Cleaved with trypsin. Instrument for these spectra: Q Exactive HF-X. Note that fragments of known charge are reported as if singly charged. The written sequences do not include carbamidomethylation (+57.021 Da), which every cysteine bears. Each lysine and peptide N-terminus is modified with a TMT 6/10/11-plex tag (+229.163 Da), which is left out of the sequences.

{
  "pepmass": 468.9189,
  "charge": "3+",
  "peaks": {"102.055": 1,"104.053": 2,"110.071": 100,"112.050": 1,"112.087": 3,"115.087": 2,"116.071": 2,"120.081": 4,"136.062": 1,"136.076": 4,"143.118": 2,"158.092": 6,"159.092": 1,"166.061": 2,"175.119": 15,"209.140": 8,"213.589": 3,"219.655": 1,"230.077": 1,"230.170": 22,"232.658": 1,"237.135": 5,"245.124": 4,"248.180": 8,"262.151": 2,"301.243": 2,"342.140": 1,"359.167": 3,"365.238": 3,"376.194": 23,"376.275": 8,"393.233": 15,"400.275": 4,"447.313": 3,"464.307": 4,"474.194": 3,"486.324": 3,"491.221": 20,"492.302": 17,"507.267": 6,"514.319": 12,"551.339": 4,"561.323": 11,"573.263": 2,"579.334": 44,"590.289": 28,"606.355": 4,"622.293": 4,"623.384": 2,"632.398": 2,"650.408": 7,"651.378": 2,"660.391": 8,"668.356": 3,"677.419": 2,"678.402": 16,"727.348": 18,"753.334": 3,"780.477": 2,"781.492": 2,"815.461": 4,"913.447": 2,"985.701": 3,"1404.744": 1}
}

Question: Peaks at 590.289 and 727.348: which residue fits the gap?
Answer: The residue matching the gap of 137.059 is histidine (H), residue mass 137.059.

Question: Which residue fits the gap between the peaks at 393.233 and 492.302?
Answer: Observed 99.069, residue mass 99.068, matched to valine (V).

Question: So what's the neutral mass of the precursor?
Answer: 1403.735 Da, calculated as (m/z − 1.00728) × 3.

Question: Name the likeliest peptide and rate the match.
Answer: YVSVHVDNSR (confidence 99%)

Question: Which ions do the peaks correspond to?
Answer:
  175.119 y1 +R
  262.151 y2 +S
  376.194 y3 +N
  491.221 y4 +D
  590.289 y5 +V
  727.348 y6 +H
  913.447 y8 +SV
  393.233 b1 +Y
  492.302 b2 +V
  579.334 b3 +S
  678.402 b4 +V
  815.461 b5 +H
  158.092 y1-NH3
  245.124 y2-NH3
  359.167 y3-NH3
  474.194 y4-NH3
  573.263 y5-NH3
  561.323 b3-H2O
  660.391 b4-H2O
  365.238 a1
  464.307 a2
  551.339 a3
  650.408 a4
  1404.744 p
  209.140 VH-CO internal
  230.077 DN internal
  237.135 VH internal
  110.071 imm H
  112.087 imm R-NH3
  136.076 imm Y
  230.170 tag ion

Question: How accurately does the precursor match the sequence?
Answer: Calculated m/z 468.9193 implies an error of -0.8 ppm.

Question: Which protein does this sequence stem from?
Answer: E3 ubiquitin-protein ligase MYCBP2 (MYCBP2, O75592), residues 3794 to 3803.